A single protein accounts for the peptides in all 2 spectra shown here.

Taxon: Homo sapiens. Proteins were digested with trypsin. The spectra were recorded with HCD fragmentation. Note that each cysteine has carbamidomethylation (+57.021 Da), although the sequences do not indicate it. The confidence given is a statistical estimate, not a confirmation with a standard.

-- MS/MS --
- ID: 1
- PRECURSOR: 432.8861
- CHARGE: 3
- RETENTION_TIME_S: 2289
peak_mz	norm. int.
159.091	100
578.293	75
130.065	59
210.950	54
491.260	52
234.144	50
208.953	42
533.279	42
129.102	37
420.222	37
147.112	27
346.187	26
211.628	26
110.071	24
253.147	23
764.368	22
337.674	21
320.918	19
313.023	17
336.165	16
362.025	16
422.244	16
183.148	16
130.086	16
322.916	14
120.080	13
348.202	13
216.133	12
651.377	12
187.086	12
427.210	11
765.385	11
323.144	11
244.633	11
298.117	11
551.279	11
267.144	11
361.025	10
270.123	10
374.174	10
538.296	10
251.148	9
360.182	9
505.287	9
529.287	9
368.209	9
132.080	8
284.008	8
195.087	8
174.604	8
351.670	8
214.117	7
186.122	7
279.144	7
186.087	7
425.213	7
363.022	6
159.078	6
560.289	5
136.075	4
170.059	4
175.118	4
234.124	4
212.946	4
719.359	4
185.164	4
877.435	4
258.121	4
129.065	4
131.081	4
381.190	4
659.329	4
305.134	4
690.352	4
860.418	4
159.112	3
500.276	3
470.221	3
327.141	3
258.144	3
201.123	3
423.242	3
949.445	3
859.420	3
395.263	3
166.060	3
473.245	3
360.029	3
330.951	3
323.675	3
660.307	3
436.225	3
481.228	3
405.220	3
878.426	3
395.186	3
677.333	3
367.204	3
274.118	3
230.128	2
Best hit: PIHGQWSAWSK
Match confidence: almost certain
Could also be: none close
Labelled peaks:
110.07 H immonium
129.10 y1-H2O
130.09 y1-NH3
147.11 y1
159.09 W immonium
174.60 b3 2+
183.15 a2
186.09 internal GQ
195.09 internal HG
216.13 y2-H2O
230.13 internal AW-CO
234.14 y2
251.15 internal IH
258.12 internal AW
267.14 b5 2+
274.12 internal WS
323.14 internal HGQ
348.20 b3
351.67 b6-NH3 2+
360.18 b6 2+
374.17 y6-NH3 2+
395.19 b7-NH3 2+
405.22 b4
420.22 y3
427.21 p-NH3 3+
436.23 internal IHGQ
473.25 y4-H2O
491.26 y4
505.29 a5
533.28 b5
578.29 y5
719.36 b6
764.37 y6
859.42 b8-H2O
877.44 b8
949.45 y8

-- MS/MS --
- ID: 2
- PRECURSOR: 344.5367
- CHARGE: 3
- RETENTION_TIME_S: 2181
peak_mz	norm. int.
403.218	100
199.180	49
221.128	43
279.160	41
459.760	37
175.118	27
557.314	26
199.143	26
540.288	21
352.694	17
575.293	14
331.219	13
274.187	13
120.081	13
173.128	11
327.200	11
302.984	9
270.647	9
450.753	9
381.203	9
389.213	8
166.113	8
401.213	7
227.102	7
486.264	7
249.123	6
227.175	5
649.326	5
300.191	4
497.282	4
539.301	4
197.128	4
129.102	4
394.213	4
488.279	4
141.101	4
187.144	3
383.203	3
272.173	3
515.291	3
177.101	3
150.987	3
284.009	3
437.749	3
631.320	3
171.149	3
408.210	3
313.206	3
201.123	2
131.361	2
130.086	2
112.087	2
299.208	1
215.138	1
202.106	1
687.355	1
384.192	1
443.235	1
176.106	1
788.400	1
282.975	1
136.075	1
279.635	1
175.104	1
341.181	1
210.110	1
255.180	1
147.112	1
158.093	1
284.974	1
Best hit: LITFPERR
Match confidence: almost certain
Could also be: none close
Labelled peaks:
112.09 R-NH3 immonium
120.08 F immonium
158.09 y1-NH3
166.11 y2 2+
175.12 y1
187.14 internal IT-CO
197.13 internal IT-H2O
199.18 a2
215.14 internal IT
221.13 internal TF-CO
227.10 internal PE
227.18 b2
249.12 internal TF
270.65 y4-NH3 2+
279.16 y4 2+
313.21 y2-H2O
331.22 y2
352.69 y5 2+
383.20 internal PER
394.21 y6-H2O 2+
403.22 y6 2+
443.24 y3-NH3
450.75 y7-H2O 2+
459.76 y7 2+
539.30 y4-H2O
540.29 y4-NH3
557.31 y4
687.36 y5-NH3
788.40 y6-NH3

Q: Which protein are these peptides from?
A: A disintegrin and metalloproteinase with thrombospondin motifs 18 (ADAMTS18, Q8TE60).

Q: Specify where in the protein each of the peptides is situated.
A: PIHGQWSAWSK (587-597), LITFPERR (1088-1095).

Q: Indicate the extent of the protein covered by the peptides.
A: They cover 19 of 1221 residues (2%).